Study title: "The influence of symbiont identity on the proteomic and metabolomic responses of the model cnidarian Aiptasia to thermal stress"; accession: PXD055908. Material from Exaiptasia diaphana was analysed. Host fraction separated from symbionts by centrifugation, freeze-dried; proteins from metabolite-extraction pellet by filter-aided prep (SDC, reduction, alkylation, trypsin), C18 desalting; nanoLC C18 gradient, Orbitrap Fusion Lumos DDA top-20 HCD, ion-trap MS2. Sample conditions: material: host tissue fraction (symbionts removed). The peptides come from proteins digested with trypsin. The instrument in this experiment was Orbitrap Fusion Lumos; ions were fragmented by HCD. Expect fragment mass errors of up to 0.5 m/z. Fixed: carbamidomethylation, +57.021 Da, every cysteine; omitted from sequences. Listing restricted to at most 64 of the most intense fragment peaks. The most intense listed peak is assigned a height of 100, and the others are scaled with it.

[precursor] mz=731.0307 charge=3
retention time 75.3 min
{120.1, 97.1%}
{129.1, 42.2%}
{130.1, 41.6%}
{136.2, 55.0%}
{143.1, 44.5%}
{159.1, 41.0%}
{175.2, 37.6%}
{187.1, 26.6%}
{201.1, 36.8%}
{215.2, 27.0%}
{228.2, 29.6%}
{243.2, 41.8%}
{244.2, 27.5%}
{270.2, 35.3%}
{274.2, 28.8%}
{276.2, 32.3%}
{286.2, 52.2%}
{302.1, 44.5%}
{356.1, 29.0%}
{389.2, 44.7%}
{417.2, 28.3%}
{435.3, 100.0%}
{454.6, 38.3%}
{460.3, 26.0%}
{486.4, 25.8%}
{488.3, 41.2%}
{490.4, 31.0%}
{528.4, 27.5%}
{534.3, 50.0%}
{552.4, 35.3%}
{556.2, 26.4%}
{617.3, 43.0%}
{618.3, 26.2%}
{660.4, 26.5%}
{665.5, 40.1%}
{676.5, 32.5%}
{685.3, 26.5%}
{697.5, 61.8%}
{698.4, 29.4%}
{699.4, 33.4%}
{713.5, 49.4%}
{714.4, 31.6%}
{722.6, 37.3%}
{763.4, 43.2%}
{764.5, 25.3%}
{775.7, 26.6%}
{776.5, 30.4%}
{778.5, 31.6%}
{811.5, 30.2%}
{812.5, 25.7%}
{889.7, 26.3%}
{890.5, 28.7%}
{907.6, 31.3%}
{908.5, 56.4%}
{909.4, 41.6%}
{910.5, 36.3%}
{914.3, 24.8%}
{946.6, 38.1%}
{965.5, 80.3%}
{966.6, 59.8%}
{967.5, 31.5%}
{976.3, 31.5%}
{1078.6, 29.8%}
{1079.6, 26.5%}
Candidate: GLDLGGWEDGLLGPNYVPYR
Assignment confidence: confident
Modified residues: none
Formula: C101H147N25O30
Error: -2.0 ppm
Matched intensity: 35%
Backbone bonds with an ion: 10 of 19
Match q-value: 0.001
Order taken from the database: G1-D3, L4-W7, E8-L11, P18-Y19
Fragment assignments: y1 +R at 175.2, y3 +PY at 435.3, y4 +V at 534.3, y5 +Y at 697.5, y6 +N at 811.5, y7 +P at 908.5, y8 +G at 965.5, y9 +L at 1078.6, b3 +GLD at 286.2, b7 at 699.4, y3-H2O at 417.2, y7-H2O at 890.5, a2 at 143.1, immonium Y at 136.2, immonium W at 159.1, y5 isotope at 698.4, y7 isotope at 909.4, y8 isotope at 966.6